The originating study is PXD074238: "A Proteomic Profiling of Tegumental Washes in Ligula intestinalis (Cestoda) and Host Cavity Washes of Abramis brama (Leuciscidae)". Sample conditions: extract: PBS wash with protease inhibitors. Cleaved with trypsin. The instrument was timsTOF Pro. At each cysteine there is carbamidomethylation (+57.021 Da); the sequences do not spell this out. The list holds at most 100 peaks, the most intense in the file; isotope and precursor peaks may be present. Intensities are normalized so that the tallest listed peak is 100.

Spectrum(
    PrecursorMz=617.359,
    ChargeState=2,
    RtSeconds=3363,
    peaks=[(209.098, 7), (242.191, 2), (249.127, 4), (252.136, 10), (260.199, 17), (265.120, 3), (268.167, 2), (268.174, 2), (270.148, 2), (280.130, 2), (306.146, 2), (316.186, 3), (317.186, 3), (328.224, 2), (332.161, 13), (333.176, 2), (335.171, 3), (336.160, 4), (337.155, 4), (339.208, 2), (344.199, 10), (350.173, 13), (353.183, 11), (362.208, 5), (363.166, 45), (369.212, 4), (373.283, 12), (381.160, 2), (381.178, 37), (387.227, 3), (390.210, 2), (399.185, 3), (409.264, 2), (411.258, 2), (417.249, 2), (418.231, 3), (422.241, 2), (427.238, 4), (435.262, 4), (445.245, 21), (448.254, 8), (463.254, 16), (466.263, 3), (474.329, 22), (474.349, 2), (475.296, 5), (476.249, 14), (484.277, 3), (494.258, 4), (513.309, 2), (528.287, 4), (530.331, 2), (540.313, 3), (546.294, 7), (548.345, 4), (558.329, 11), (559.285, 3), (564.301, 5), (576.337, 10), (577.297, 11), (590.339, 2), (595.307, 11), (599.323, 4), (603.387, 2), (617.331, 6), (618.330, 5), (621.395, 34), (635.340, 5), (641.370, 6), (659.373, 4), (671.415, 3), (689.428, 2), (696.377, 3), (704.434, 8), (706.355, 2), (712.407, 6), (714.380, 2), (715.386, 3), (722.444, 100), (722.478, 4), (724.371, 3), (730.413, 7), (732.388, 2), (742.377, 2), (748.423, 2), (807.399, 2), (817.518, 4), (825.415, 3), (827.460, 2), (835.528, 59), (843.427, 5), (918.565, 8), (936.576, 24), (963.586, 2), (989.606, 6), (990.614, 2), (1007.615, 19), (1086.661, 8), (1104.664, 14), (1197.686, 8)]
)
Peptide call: EPATLTFTILK [near certain, 99%]
Modified residues: none | Chemical formula: C58H96N12O17 | Monoisotopic mass: 1232.7016 Da | Bond coverage: 9 of 10 | Cleavage: one end was not made by the enzyme | Residues the ladder does not order: L10-K11
Ions assigned: y2 +LK 260.199 | y3 +I 373.283 | y4 +T 474.329 | y5 +F 621.395 | y6 +T 722.444 | y7 +L 835.528 | y8 +T 936.576 | y9 +A 1007.615 | y10 +P 1104.664 | b4 399.185 | y5-H2O 603.387 | y6-H2O 704.434 | y7-H2O 817.518 | y7-H2O 2+ 409.264 | y8-H2O 918.565 | y9-H2O 989.606 | y10-H2O 1086.661 | b3-H2O 280.130 | b4-H2O 381.178 | b5-H2O 494.258 | b6-H2O 595.307 | b7-H2O 742.377 | b8-H2O 843.427 | a3 270.148 | int TLT 316.186 | int TIL 328.224 | int TFT-H2O 332.161 | int LTF-H2O 344.199 | int TFT 350.173 | int LTF 362.208 | int TLTF 463.254 | int PATLT 484.277 | y9-H2O iso1 990.614